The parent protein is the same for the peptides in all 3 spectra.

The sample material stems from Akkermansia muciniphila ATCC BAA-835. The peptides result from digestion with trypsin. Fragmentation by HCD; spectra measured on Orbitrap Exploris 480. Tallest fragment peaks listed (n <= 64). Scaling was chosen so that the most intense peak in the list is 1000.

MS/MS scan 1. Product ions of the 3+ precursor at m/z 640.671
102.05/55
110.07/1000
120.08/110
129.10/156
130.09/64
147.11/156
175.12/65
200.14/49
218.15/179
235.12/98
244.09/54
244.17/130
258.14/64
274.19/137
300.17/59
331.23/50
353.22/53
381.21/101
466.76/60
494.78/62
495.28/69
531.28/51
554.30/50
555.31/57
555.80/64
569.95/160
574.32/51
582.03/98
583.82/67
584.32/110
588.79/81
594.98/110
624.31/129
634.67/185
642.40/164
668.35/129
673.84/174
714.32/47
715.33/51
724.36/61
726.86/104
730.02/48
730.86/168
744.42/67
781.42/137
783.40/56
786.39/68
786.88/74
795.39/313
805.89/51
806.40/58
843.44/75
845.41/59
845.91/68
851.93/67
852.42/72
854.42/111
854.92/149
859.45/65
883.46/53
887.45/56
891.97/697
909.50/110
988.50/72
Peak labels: 147.11 (y1 +K); 218.15 (y2 +A); 331.23 (y3 +I); 574.32 (y5 +NE); 744.42 (y7 +AV); 859.45 (y8 +D); 988.50 (y9 +E); 891.97 (y16++); 594.98 (y16+++); 235.12 (b2 +HP); 466.76 (b8++); 531.28 (b9++ +E); 588.79 (b10++ +D); 624.31 (b11++ +A); 673.84 (b12++ +V); 730.86 (b13++ +N); 795.39 (b14++ +E); 851.93 (b15++ +I); 887.45 (b16++ +A); 129.10 (y1-H2O); 130.09 (y1-NH3); 200.14 (y2-H2O); 883.46 (y16-NH3++); 786.88 (b14-NH3++); 634.67 (precursor-H2O+++); 244.09 (internal NE); 102.05 (immonium E); 110.07 (immonium H)
First choice: HPDRKQAVEDAVNEIAK (confidence 0.99)

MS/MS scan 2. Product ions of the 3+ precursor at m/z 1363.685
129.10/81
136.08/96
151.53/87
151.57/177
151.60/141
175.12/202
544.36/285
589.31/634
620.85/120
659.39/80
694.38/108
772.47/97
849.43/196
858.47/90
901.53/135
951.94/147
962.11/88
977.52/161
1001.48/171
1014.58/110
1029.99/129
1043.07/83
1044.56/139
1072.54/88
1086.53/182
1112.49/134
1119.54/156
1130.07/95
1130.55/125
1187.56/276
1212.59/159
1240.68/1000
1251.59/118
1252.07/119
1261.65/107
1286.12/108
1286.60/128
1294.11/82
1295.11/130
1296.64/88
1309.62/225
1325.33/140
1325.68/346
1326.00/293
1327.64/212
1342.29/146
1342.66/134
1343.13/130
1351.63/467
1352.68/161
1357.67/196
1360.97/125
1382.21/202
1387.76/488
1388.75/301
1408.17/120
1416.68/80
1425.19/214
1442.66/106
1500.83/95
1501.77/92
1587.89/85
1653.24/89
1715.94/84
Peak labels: 175.12 (y1 +R); 544.36 (y4 +QIK); 659.39 (y5 +D); 772.47 (y6 +L); 1014.58 (y8 +IE); 1240.68 (y10 +PE); 620.85 (y10++); 1387.76 (y11 +F); 694.38 (y11++); 1500.83 (y12 +I); 1587.89 (y13 +S); 1715.94 (y14 +Q); 858.47 (y14++); 1044.56 (y18++); 1296.64 (y23++); 1382.21 (y25++ +GN); 589.31 (b5); 849.43 (b7 +PY); 977.52 (b8 +K); 951.94 (b17++); 1001.48 (b18++ +V); 1029.99 (b19++ +G); 1086.53 (b20++ +I); 1187.56 (b22++ +SD); 1251.59 (b23++ +Q); 1295.11 (b24++ +S); 1351.63 (b25++ +I); 1425.19 (b26++ +F); 1309.62 (b11-NH3); 1286.12 (b24-H2O++); 1286.60 (b24-NH3++); 1342.66 (b25-H2O++); 1343.13 (b25-NH3++); 1416.68 (b26-NH3++); 1357.67 (precursor-H2O+++); 136.08 (immonium Y)
First choice: DFRGLPYKSFDGNGNYAVGISDQSIFPEIELDQIKR (confidence 0.99)

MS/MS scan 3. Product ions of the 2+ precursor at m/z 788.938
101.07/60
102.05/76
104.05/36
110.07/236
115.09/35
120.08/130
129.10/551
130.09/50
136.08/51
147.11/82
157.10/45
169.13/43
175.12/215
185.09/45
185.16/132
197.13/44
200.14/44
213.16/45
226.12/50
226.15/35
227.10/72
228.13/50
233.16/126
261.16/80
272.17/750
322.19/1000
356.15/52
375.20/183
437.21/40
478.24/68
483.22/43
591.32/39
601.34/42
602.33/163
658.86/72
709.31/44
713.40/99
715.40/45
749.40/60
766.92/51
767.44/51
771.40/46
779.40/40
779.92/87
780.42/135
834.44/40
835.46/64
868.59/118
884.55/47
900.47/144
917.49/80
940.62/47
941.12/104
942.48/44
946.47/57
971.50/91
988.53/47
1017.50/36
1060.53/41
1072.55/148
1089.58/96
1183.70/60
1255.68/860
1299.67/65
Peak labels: 175.12 (y1 +R); 322.19 (y2 +F); 437.21 (y3 +D); 917.49 (y7); 988.53 (y8 +A); 1089.58 (y9 +T); 658.86 (y11++ +NI); 715.40 (y12++ +I); 261.16 (b2 +FI); 375.20 (b3 +N); 1255.68 (b11); 900.47 (y7-NH3); 971.50 (y8-NH3); 1072.55 (y9-NH3); 1299.67 (y11-NH3); 233.16 (a2); 780.42 (precursor-NH3++); 200.14 (internal IN-CO); 228.13 (internal IN); 120.08 (immonium F)
First choice: FINITAPNIRDFR (confidence 0.99)

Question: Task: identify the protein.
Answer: Large ribosomal subunit protein uL5 (rplE, B2UQM3).

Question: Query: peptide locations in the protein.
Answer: HPDRKQAVEDAVNEIAK (45-61), FINITAPNIRDFR (105-117), DFRGLPYKSFDGNGNYAVGISDQSIFPEIELDQIKR (115-150).

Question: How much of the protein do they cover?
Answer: The coverage comes to 63 of 193 residues, or 33%.